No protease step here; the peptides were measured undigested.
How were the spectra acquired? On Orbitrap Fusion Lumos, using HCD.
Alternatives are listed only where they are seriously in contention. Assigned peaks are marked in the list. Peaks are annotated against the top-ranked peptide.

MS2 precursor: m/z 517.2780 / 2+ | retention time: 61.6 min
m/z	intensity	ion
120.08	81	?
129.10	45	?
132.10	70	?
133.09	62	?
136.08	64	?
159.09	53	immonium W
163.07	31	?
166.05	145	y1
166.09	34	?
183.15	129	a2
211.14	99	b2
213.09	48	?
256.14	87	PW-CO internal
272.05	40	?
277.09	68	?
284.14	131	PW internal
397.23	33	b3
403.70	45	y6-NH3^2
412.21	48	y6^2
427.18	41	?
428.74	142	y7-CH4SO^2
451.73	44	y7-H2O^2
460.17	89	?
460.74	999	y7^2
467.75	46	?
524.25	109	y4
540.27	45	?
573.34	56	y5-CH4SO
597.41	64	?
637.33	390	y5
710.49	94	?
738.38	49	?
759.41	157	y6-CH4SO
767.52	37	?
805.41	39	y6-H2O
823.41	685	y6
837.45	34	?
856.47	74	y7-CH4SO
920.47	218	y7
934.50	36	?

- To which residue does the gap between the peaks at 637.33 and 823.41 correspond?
  Observed 186.08, residue mass 186.08, matched to tryptophan (W).

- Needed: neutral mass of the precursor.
  1032.541 Da, from (m/z − 1.00728) × 2.

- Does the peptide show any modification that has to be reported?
  Yes, modified as follows: oxidation on M8.

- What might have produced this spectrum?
  LPWIRTTM(ox) [confident]

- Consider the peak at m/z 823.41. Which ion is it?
  You are looking at y6 at m/z 823.41, which corresponds to the last 6 residues (WIRTTM), charge 1+.

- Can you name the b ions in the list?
  b2 and b3.